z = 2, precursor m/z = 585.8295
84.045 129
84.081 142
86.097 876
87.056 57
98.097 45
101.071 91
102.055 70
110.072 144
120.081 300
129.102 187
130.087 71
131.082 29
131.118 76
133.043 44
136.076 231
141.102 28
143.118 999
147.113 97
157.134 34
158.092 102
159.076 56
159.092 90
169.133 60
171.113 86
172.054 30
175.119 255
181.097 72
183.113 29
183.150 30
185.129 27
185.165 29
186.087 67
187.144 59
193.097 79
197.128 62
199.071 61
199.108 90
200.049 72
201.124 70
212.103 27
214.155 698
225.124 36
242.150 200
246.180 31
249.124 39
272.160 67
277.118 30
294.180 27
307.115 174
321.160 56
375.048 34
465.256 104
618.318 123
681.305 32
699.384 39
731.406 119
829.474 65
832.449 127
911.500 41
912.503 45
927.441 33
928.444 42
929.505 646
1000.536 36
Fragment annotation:
| m/z | ion |
|---|---|
| 175.119 | y1 |
| 618.318 | y5 |
| 731.406 | y6 |
| 832.449 | y7 |
| 929.505 | y8 |
| 465.256 | y8²⁺ |
| 1000.536 | y9 |
| 171.113 | b1 |
| 242.150 | b2 |
| 158.092 | y1-NH3 |
| 911.500 | y8-H2O |
| 143.118 | a1 |
| 214.155 | a2 |
| 181.097 | internal PT-H2O |
| 183.113 | internal LS-H2O |
| 199.108 | internal PT |
| 201.124 | internal LS |
| 84.045 | immonium Q-NH3 |
| 86.097 | immonium L/I |
| 101.071 | immonium Q |
| 912.503 | y8-H2O M+1 |
First choice: [+57.0215]-LAPTLSQLDR [0.80]
Observed mass: 1169.644 Da

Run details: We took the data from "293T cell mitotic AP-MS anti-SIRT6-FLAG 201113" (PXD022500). Sample organism: Homo sapiens. Paclitaxel-arrested 293T cells lysed, anti-FLAG immunoprecipitation, SDS-PAGE, in-gel tryptic digestion; nano-LC C18 120 min gradient, Q Exactive HF-X DDA, ion trap CID MS/MS; Sequest HT/Proteome Discoverer and SAINT scoring. Recorded for this sample: strain: HEK293T; material: cells; treatment: paclitaxel (mitotic arrest); time: mitosis; medium: DMEM with 10% fetal bovine serum; extract: anti-FLAG immunoprecipitation, in-gel digest. Proteins were digested with trypsin. Fragmented using HCD.